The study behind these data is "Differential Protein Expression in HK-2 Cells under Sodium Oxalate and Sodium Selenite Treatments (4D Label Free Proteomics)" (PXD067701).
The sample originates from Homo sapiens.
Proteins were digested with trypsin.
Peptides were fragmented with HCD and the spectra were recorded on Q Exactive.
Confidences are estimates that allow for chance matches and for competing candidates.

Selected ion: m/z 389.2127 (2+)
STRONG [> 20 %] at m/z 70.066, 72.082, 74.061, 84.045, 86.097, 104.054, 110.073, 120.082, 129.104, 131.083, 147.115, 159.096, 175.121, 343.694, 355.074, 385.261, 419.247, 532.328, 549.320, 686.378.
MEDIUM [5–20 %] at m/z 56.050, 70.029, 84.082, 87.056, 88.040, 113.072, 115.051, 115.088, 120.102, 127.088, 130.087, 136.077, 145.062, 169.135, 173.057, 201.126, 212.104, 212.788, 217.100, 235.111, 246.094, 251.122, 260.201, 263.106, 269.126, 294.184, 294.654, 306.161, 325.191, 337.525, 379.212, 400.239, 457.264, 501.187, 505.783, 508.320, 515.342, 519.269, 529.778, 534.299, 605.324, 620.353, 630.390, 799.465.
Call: unknown
Observed mass: 776.411 Da